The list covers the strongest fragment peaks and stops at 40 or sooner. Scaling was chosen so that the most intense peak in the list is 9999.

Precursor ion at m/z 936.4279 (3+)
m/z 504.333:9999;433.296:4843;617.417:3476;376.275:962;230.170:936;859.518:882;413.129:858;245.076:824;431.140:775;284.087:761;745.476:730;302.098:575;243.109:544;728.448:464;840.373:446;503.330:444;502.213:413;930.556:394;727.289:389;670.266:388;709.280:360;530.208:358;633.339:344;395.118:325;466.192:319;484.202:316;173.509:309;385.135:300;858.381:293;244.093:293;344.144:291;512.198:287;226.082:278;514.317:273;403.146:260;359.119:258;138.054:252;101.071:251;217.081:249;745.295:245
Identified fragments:
m/z 376.275: y1
m/z 433.296: y2
m/z 504.333: y3
m/z 617.417: y4
m/z 745.476: y5
m/z 859.518: y6
m/z 930.556: y7
m/z 302.098: b3
m/z 431.140: b4
m/z 530.208: b5
m/z 745.295: b8
m/z 858.381: b9
m/z 728.448: y5-NH3
m/z 284.087: b3-H2O
m/z 413.129: b4-H2O
m/z 512.198: b5-H2O
m/z 670.266: b7-H2O
m/z 727.289: b8-H2O
m/z 840.373: b9-H2O
m/z 403.146: a4
m/z 502.213: a5
m/z 217.081: internal TD
m/z 226.082: internal NE-H2O
m/z 243.109: internal NQ
m/z 244.093: internal NE
m/z 245.076: internal DE
m/z 344.144: internal DEV
m/z 359.119: internal DNE
m/z 101.071: imm. Q
m/z 230.170: whole tag
Putative peptide: EGDEVGTGITDDNEDENSANQIAGK[+229.1629] - confident, 99%
PTMs: a TMT 6/10/11-plex tag on K25
Molecular formula: C109[13C]4H180N31[15N]O51
Calculated monoisotopic mass: 2806.2580 Da
Mass error: +1.4 ppm
Bonds covered: 12 of 24
From protein: Integrator complex subunit 14 (INTS14, Q96SY0)

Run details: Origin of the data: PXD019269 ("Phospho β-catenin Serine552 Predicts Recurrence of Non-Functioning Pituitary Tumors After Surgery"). Sample species: Homo sapiens. Sample details: material: pituitary tumour tissue; clinical group: non-functioning pituitary tumour; extract: TiO2 phosphopeptide enrichment; tmt channels: non-invasive/non-recurrent (126), invasive (127, 129), recurrent (130); fraction: bRPLC fraction 12. The proteins were cleaved with trypsin. Setup: LTQ Orbitrap, HCD.